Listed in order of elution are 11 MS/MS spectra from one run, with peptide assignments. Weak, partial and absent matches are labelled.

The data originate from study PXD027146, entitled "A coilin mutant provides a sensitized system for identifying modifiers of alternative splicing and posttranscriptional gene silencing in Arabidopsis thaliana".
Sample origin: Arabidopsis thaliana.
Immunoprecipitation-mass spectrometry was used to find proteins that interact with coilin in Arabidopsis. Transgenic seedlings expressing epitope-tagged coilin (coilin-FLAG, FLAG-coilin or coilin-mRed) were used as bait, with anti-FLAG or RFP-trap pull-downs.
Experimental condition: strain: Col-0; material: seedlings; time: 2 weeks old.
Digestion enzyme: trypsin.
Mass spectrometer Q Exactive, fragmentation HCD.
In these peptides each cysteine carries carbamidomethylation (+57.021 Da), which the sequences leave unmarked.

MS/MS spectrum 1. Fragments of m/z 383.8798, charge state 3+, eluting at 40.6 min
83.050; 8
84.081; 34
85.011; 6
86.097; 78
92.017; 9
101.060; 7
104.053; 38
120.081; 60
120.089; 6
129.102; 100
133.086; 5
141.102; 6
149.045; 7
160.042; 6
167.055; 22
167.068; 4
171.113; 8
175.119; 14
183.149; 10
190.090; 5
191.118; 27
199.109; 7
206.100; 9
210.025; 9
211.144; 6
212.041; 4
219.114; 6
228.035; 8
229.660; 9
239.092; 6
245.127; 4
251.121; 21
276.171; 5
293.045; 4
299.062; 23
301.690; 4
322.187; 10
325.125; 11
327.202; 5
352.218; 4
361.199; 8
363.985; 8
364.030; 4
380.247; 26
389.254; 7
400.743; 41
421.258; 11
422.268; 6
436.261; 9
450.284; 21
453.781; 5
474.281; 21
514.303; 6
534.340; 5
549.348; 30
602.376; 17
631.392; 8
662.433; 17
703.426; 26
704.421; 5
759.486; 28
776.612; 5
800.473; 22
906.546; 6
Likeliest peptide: MFAPTKIWR, firm
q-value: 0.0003
Observed mass: 1148.618 Da
Order not fixed by the main ion series: M1-F2
Marked peaks:
imm(L/I) 86.097
imm(F) 120.081
y6²⁺ 400.743
imm(M) 104.053
imm(K-NH3) 84.081
y5 703.426
y6 800.473
a2 251.121
y3 474.281
y4 602.376
y1 175.119
y7²⁺ 436.261
y2 361.199
internal PTK 327.202
y5²⁺ 352.218
y4²⁺ 301.690
Likely also present: IKFPLVFRK (3+), giving b3 389.254, y3 450.284, y4 549.348, y5 662.433, y6 759.486

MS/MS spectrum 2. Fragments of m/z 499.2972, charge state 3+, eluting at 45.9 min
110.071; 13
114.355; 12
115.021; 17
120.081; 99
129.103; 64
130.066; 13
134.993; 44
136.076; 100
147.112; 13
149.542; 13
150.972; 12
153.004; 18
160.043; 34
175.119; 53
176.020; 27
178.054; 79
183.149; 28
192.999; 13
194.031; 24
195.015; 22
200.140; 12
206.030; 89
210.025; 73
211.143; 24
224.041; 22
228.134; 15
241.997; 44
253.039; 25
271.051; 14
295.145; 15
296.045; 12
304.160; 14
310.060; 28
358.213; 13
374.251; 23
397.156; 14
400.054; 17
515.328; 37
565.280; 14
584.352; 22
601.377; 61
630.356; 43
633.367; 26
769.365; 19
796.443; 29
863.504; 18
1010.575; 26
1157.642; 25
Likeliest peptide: KPLFFYVNLAKR, firm
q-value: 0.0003
Observed mass: 1494.870 Da
Order not fixed by the main ion series: K1-L3, N8-L9, A10-K11
Marked peaks:
imm(Y) 136.076
imm(F) 120.081
y5 601.377
y1 175.119
b6 796.443
b5 633.367
y8 1010.575
y9 1157.642
y3 374.251
y5-NH3 584.352
y7 863.504
internal PLF 358.213

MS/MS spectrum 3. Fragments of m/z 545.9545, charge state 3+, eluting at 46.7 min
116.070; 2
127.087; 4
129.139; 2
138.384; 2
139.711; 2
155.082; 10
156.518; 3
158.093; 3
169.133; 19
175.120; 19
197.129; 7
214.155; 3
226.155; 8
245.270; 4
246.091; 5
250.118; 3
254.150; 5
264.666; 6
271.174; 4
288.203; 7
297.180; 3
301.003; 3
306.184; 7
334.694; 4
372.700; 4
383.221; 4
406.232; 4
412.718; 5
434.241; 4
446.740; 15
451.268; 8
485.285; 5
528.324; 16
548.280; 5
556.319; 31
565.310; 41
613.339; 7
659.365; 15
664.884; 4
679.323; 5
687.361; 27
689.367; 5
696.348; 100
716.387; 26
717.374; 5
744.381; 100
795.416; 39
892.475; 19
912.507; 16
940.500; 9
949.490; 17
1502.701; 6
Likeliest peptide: ALRGSAMGPVMNYLR, firm
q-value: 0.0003
Protein match: Coilin (COIL, Q8RWK8)
Observed mass: 1634.842 Da
Order not fixed by the main ion series: A1-S5
Marked peaks:
y5 696.348
b8 744.381
y4 565.310
y6 795.416
b6 556.319
b7 687.361
a8 716.387
internal PV-CO 169.133
y1 175.120
y7 892.475
y8 949.490
a6 528.324
a10 912.507
a7 659.365
y7²⁺ 446.740
internal GP 155.082
b10 940.500
y3 451.268
y2 288.203
internal PV 197.129
internal GPV 254.150
b5 485.285
internal MN 246.091
y5-NH3 679.323
y4-NH3 548.280
b8²⁺ 372.700
y2-NH3 271.174
y3-NH3 434.241
internal GP-CO 127.087
y1-NH3 158.093

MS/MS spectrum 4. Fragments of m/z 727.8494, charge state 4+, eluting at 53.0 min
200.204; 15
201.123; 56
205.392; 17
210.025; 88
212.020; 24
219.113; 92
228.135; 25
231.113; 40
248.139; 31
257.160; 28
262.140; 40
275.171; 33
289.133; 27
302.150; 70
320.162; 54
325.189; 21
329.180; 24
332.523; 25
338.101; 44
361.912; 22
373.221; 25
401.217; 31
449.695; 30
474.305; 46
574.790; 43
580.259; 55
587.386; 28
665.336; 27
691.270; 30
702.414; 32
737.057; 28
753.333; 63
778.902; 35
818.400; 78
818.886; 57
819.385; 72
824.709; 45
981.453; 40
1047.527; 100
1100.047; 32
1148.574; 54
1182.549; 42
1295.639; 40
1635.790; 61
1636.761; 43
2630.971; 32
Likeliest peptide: AFTVQFGSCKFPENFTGCQDLAKQK, good
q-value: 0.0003
Protein match: Photosystem I reaction center subunit N, chloroplastic (PSAN, P49107)
Observed mass: 2907.368 Da
Order not fixed by the main ion series: A1-F2, V4-F11, P12-N14, G17-Q19, A22-K23, Q24-K25
Marked peaks:
y9 1047.527
b2 219.113
y14²⁺ 818.400
b3-H2O 302.150
y14 1635.790
y10 1148.574
b3 320.162
y4 474.305
y10²⁺ 574.790
y11 1295.639
y2 275.171
y6 702.414
b4-H2O 401.217
y5 587.386
y2-H2O 257.160
internal KFP 373.221
internal TVQ 329.180

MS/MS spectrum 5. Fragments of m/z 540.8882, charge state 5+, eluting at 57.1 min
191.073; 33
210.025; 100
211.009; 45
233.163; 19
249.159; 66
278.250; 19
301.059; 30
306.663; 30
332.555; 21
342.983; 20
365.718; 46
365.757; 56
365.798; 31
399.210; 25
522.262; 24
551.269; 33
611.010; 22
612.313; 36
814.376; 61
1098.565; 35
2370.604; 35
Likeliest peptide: YISQSFEKGTVHLIGLLSDGGVHSR, tentative
Observed mass: 2699.405 Da
Marked peaks:
a2 249.159
y8 814.376
y6 612.313
y6²⁺ 306.663
y3 399.210

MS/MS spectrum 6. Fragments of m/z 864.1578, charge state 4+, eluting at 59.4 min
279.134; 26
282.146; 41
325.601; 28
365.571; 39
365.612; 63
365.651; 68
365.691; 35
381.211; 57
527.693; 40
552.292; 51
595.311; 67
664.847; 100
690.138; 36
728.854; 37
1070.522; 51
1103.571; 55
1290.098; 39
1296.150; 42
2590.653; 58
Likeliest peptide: (-17.03)-QAVVDAVESGHIGGYSGDVWDPQPAPKDHPWR, tentative
Observed mass: 3452.602 Da
Marked peaks:
y11²⁺ 664.847
y4 595.311
b4 381.211
y9 1103.571
y9²⁺ 552.292
b3 282.146

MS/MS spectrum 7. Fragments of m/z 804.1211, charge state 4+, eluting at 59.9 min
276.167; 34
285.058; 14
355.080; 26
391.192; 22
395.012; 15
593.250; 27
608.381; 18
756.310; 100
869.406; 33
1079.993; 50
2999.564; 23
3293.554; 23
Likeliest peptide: GMGTNLFDKPSHPNSPTVYDWLYSDDTR, tentative
Observed mass: 3212.455 Da
Marked peaks:
y6 756.310
b20²⁺ 1079.993
y2 276.167
y7 869.406
y5 593.250
y3 391.192

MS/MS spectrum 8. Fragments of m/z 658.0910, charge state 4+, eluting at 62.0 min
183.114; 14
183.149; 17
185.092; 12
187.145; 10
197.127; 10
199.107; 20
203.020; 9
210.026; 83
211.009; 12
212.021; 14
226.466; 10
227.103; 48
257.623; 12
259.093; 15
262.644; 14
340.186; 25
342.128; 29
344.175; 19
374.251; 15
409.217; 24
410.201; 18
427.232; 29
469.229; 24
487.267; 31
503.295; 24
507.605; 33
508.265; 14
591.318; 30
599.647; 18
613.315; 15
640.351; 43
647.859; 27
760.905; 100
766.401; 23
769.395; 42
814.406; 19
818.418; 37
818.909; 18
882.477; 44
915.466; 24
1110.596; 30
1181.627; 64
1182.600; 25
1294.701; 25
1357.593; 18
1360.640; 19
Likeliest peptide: QLNAPLEEVDPEIADIIEHEKAR, firm
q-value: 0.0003
Observed mass: 2628.335 Da
Order not fixed by the main ion series: Q1-A4, P5-E7, E8-V9, P11-E12, D15-I16, K21-R23
Marked peaks:
y13²⁺ 760.905
y10 1181.627
internal PE 227.103
y7 882.477
y5 640.351
y6 769.395
y14²⁺ 818.418
y13³⁺ 507.605
y9 1110.596
y10²⁺ 591.318
b4 427.232
internal DPE 342.128
y11²⁺ 647.859
y11 1294.701
internal PLE 340.186
internal PLEE 469.229
y4 503.295
b4-H2O 409.217
b7 766.401
internal PE-CO 199.107
b4-NH3 410.201
y3 374.251
internal EE 259.093

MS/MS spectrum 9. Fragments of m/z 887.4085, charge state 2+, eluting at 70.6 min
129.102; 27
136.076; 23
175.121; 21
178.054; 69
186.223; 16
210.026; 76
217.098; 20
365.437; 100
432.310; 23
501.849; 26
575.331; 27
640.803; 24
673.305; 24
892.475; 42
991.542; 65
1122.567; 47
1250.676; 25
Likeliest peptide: FSECQMVMSVLWTR, good
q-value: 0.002
Observed mass: 1772.802 Da
Order not fixed by the main ion series: F1-M6, M8-V10, L11-T13
Marked peaks:
y8 991.542
y7 892.475
y4 575.331
y1 175.121
b2-H2O 217.098

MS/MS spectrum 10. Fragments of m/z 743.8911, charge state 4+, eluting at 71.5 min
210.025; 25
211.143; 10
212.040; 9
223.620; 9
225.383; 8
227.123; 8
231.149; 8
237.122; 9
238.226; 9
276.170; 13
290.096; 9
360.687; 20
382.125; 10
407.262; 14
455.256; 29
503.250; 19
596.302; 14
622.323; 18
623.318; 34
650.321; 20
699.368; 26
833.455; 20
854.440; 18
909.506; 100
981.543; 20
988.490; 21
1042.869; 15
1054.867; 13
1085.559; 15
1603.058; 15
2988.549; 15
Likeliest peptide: FKAEFPIFDKVDVNGPSTAPIYEFLK, good
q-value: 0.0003
Observed mass: 2971.535 Da
Order not fixed by the main ion series: F1-K2, A3-F5, F8-G15, P16-A19, P20-I21, Y22-E23, F24-K26
Marked peaks:
y7 909.506
b5 623.318
y7²⁺ 455.256
y5 699.368
b18-NH3²⁺ 988.490
b7 833.455
internal PIYEF 650.321
b6²⁺ 360.687
internal PIYE 503.250
b15²⁺ 854.440
y3 407.262
b2 276.170
internal PI 211.143

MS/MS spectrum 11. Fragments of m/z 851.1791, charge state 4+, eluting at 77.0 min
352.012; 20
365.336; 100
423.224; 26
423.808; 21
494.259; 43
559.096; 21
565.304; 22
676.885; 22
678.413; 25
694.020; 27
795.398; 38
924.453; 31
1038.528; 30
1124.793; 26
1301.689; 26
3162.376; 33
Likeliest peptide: KLDDLKISCEVYNLGTGNGTSVLEMVAAFEK, tentative
Observed mass: 3400.687 Da
Marked peaks:
y4 494.259
y7 795.398
y8 924.453
b11 1301.689
y3 423.224
y5 565.304